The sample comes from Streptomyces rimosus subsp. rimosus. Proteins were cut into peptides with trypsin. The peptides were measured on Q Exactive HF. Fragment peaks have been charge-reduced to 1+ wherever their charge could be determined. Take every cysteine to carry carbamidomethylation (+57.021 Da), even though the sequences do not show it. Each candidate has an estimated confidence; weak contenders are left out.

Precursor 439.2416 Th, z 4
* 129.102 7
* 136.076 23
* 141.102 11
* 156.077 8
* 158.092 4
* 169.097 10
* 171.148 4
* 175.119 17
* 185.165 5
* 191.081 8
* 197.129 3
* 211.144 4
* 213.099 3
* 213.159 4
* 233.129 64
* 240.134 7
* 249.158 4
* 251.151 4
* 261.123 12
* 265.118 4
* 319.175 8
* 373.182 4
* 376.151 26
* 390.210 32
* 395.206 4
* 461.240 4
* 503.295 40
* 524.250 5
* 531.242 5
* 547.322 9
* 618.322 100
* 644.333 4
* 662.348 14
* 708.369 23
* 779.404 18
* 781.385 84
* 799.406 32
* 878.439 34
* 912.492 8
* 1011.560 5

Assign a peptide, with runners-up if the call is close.
TKDGELVVLHDTSLAR
Confidence in the match: 99%

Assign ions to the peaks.
158.092 y1-NH3+ | 175.119 y1+ | 531.242 b5+ | 547.322 y5+ | 662.348 y6+ | 799.406 y7+ | 912.492 y8+ | 1011.560 y9+

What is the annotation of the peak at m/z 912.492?
The ion observed at m/z 912.492 is y8+. It represents the last 8 residues (LHDTSLAR), charge 1+.

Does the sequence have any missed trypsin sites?
The chain stayed uncut after K2, which makes 1.